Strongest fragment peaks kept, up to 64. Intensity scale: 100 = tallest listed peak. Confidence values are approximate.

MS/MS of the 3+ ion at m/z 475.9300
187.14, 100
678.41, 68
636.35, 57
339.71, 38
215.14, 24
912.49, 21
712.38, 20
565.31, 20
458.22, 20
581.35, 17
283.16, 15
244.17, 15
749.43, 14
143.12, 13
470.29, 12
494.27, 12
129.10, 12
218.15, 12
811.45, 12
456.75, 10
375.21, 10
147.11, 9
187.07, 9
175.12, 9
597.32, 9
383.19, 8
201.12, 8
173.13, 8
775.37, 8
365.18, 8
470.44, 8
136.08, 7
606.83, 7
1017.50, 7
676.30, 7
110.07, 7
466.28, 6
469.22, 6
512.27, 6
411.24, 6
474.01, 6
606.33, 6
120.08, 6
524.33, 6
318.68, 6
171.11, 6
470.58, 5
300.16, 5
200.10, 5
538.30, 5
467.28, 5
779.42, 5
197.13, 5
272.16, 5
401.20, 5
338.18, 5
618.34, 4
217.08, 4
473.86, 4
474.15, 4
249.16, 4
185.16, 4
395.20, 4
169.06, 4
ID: TIEGITVTVHMPK
P(correct): 99%
Modified residues: none | Backbone bonds with an ion: 9 of 12 | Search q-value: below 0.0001 | Protein: AP-3 complex subunit mu-1 (AP3M1, Q9Y2T2) | Organism: Homo sapiens | Residues the ladder does not order: T1-I2, E3-G4, T8-V9
Matched peaks:
147.11 → y(1)
244.17 → y(2)
375.21 → y(3)
512.27 → y(4)
712.38 → y(6)
811.45 → y(7)
912.49 → y(8)
456.75 → y(8)^2
606.33 → y(11)^2
215.14 → b(2)
401.20 → b(4)
129.10 → y(1)-18
197.13 → b(2)-18
383.19 → b(4)-18
597.32 → b(6)-18
187.14 → a(2)
272.16 → int. GIT
300.16 → int. IEG
338.18 → int. TVH
469.22 → int. TVHM
110.07 → imm. H
606.83 → y(11)^2 13C

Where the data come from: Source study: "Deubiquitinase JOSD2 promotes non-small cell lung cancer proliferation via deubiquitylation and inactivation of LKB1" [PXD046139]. The sample analysed here came from Homo sapiens. The sample: material: cell lysate affinity pull-down. The digesting enzyme was trypsin. Fragmentation by HCD; spectra measured on Q Exactive Plus.